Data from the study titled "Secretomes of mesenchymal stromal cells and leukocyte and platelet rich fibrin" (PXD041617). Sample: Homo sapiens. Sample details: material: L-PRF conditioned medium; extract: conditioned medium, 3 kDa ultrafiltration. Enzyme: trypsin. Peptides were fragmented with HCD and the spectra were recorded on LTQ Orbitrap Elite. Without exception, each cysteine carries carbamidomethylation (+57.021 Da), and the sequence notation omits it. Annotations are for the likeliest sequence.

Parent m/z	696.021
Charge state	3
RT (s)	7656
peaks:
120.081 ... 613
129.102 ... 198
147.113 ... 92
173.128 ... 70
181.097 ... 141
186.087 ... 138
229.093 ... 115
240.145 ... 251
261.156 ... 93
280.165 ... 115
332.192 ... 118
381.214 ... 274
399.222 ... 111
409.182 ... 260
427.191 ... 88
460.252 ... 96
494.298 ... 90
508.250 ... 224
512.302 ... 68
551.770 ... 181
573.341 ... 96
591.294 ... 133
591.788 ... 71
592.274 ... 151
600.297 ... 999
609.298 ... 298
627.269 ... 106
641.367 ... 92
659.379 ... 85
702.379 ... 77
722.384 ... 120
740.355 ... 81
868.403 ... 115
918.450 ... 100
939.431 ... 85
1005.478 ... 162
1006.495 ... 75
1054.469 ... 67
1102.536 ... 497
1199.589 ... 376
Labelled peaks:
F immonium 120.081
y1-H2O 129.102
y1 147.113
int AN 186.087
b2 229.093
y2 261.156
y3 332.192
int PTVT 399.222
b4-H2O 409.182
b4 427.191
y4 460.252
b5-H2O 508.250
y10 2+ 551.770
y5 573.341
y11-H2O 2+ 591.294
y11-NH3 2+ 591.788
y11 2+ 600.297
b6-H2O 609.298
int PTVTLF 659.379
y6 702.379
b7-H2O 722.384
y8 918.450
y9 1005.478
y10 1102.536
y11 1199.589
Proposed sequence: (+43.01)-ANPTVTLFPPSSEELQANK
P(correct): 85%
Other contenders: none found
PTMs: carbamylation on the N-terminus; Elemental formula: C91H144N24O32; Bonds covered: 12 of 18; Measured neutral mass: 2085.041 Da